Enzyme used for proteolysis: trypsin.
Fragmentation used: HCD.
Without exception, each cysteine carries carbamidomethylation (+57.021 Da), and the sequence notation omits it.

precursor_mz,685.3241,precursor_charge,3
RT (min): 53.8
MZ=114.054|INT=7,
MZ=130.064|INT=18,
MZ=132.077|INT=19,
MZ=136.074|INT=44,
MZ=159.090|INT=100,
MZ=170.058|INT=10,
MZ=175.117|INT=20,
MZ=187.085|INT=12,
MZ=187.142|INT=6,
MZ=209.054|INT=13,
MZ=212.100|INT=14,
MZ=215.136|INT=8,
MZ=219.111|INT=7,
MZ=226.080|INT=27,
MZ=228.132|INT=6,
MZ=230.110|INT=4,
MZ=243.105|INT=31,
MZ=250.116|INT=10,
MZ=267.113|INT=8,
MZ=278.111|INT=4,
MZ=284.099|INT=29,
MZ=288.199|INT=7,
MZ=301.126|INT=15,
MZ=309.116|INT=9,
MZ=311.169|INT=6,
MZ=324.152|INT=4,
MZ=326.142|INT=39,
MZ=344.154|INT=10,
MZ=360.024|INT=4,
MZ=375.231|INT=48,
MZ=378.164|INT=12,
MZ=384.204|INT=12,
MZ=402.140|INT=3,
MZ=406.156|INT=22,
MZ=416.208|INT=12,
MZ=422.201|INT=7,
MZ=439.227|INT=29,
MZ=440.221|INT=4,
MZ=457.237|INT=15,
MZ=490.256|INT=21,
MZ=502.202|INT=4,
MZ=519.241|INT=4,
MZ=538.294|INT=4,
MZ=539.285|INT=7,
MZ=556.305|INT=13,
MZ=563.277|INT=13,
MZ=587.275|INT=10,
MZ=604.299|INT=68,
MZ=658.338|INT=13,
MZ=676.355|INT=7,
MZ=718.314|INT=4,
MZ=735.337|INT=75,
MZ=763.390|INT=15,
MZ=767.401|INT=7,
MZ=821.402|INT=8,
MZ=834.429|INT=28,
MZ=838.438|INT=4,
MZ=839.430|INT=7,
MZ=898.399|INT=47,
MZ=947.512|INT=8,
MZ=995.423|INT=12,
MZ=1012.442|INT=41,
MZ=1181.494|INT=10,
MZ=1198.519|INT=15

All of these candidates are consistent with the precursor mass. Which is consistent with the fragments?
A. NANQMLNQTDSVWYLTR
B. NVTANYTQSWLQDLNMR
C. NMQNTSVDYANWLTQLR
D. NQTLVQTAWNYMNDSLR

Pick D, NQTLVQTAWNYMNDSLR.

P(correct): 99%
Ions assigned: imm W (159.090), y6+ (735.337), y5+ (604.299), y3+ (375.231), y7+ (898.399), imm Y (136.074), y8+ (1012.442), b3-H2O+ (326.142), b2+ (243.105), b4-H2O+ (439.227), b2-NH3+ (226.080), y4+ (490.256), y1+ (175.117), y9+ (1198.519), b4+ (457.237), int WN (301.126), int QT-H2O (212.100), b5+ (556.305), y8-NH3+ (995.423), y5-NH3+ (587.275), int NY-CO (250.116), b3+ (344.154), y9-NH3+ (1181.494), int TL (215.136), b7-H2O+ (767.401), y2+ (288.199), int TL-CO (187.142), int VQ (228.132), int NY (278.111), int QT (230.110), b5-H2O+ (538.294), y6-NH3+ (718.314), b8-H2O+ (838.438)